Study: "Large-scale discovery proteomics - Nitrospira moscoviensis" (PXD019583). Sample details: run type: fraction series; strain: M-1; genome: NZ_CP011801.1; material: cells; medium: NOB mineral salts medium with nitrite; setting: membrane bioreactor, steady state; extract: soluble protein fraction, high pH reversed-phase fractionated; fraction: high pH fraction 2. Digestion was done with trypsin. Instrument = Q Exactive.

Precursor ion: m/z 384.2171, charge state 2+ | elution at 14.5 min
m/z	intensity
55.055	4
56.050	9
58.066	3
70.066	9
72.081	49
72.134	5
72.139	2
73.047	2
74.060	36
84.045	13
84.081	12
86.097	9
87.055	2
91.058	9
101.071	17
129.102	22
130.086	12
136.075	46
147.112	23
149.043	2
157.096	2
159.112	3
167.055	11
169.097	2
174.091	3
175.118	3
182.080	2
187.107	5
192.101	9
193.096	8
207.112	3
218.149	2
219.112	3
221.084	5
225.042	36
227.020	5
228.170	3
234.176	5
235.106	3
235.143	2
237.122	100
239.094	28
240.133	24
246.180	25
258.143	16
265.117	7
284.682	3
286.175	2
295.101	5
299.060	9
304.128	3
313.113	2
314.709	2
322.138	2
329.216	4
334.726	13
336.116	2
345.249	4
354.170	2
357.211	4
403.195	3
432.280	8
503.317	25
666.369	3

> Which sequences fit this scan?
TYASVVK
Estimated confidence: 0.99
Other contenders: nothing close

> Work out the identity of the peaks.
a2+ (237.12) | V immonium (72.08) | Y immonium (136.08) | a1+ (74.06) | y5+ (503.32) | y2+ (246.18) | ASV-H2O internal (240.13) | y1+ (147.11) | y1-H2O+ (129.10) | ASV internal (258.14) | K-NH3 immonium (84.08) | y1-NH3+ (130.09) | y4+ (432.28) | b2+ (265.12) | SV internal (187.11) | ASVV internal (357.21) | y3+ (345.25) | y2-H2O+ (228.17) | YAS-H2O internal (304.13) | YA internal (235.11) | YA-CO internal (207.11) | SV-CO internal (159.11) | YAS internal (322.14) | SV-H2O internal (169.10) | SVV internal (286.18)

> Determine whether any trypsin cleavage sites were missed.
None were missed.